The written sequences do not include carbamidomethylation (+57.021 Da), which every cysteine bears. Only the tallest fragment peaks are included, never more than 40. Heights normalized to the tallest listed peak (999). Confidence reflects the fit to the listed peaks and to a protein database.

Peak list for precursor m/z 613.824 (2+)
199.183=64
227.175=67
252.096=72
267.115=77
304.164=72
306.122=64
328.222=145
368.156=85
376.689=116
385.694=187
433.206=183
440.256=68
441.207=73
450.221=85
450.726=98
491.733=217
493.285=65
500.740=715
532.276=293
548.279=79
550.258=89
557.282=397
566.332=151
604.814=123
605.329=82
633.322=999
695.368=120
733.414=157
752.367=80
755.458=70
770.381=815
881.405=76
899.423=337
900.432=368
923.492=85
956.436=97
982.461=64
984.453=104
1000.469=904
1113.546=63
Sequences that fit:
1. LITEHTVEER 0.99
Formula: C52H87N15O19; Explained intensity: 85%; Bond coverage: 8 of 9; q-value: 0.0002; Measured neutral mass: 1225.633 Da
What each peak is:
199.183,a2
227.175,b2
304.164,y2
328.222,b3
368.156,internal-TEH
376.689,y6-H2O^2
385.694,y6^2
433.206,y3
441.207,y7-H2O^2
450.221,y7^2
491.733,y8-H2O^2
500.740,y8^2
532.276,y4
548.279,y9-H2O^2
557.282,y9^2
604.814,precursor-H2O^2
633.322,y5
695.368,b6
752.367,y6-H2O
770.381,y6
881.405,y7-H2O
899.423,y7
900.432,y7 iso1
923.492,b8
982.461,y8-H2O
1000.469,y8
1113.546,y9

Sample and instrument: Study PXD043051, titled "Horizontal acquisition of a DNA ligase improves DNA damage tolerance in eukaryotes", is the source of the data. The sample is from Adineta vaga. Sample conditions: material: whole animal soluble protein extract. Protease: trypsin. Note that the instrument was timsTOF Pro.